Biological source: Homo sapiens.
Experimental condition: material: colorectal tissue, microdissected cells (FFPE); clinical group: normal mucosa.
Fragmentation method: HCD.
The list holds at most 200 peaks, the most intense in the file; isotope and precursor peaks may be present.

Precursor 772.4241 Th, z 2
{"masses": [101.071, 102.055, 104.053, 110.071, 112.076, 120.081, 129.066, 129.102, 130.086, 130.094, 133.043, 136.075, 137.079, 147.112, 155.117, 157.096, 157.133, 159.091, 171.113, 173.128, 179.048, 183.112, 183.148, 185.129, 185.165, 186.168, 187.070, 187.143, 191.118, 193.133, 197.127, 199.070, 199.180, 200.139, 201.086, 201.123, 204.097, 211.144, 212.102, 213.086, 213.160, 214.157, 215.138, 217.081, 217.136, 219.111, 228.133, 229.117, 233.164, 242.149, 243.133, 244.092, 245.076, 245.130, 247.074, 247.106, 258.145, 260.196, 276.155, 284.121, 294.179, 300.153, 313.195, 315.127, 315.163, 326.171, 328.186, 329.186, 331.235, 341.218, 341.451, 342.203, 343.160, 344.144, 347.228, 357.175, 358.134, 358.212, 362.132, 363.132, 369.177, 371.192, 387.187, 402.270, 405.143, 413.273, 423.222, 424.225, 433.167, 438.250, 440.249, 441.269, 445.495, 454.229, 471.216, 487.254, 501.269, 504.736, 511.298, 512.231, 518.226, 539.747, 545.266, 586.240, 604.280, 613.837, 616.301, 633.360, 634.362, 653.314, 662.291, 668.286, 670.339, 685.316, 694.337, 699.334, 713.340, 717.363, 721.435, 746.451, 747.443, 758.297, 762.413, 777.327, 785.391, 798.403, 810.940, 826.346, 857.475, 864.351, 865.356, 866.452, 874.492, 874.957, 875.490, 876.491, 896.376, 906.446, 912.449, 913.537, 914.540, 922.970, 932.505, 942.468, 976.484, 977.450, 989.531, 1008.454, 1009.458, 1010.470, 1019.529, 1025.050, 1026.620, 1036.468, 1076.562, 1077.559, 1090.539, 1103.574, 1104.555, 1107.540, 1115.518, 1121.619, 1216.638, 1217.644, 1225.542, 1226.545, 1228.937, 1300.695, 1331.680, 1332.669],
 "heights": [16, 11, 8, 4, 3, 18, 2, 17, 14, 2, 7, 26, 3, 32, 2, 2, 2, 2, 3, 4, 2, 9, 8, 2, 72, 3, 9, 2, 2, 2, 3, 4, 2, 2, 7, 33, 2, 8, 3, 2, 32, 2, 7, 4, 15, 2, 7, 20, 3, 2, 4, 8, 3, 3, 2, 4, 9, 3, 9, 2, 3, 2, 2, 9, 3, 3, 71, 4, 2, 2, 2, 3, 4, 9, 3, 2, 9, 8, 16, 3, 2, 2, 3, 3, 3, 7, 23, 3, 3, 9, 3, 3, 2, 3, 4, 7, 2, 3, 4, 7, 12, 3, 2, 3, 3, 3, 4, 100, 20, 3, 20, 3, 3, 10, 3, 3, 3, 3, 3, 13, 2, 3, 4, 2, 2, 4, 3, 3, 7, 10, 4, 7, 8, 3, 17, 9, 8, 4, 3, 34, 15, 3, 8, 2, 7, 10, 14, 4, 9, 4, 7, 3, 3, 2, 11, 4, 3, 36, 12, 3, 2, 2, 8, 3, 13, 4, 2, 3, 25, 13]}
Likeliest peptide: VIDINDQIPIFEK
ID confidence: very strong
Other possibilities: none in contention
Mods: none; Chemical formula: C71H114N16O22; Calculated monoisotopic mass: 1542.8294 Da; Error: +2.8 ppm; Explained intensity: 54%; From protein: Cadherin-17 (CDH17, Q12864); Protein's organism: Homo sapiens; Observed mass: 1542.834 Da; Order not fixed by the main ion series: V1-I2, P9-I10
What each peak is:
- y5, 633.360
- a2, 185.165
- b3, 328.186
- y9, 1103.574
- internal ID-CO, 201.123
- b2, 213.160
- y1, 147.112
- y11, 1331.680
- y3, 423.222
- internal ID, 229.117
- y5 isotope, 634.362
- F immonium, 120.081
- y1-H2O, 129.102
- Q immonium, 101.071
- y1-NH3, 130.086
- y8, 989.531
- y6, 746.451
- E immonium, 102.055
- y2-H2O, 258.145
- y2, 276.155
- internal NDQ, 358.134
- y10, 1216.638
- y7, 874.492
- internal IP-CO, 183.148
- internal IP, 211.144
- internal PIF, 358.212
- internal DQ, 244.092
- a4, 413.273
- internal PIFE, 487.254
- y7-NH3, 857.475
- internal IN, 228.133
- internal DIN, 343.160
- internal INDQ, 471.216
- b3 isotope, 329.186
- b7, 798.403
- y10 isotope, 1217.644
- a2 isotope, 186.168
- b6-NH3, 653.314
- y3 isotope, 424.225
- b6, 670.339
- b4, 441.269
- internal DQIP, 454.229
- internal IDI, 342.203
- b10, 1121.619
- internal QI, 242.149
- internal IN-CO, 200.139
- internal DQI, 357.175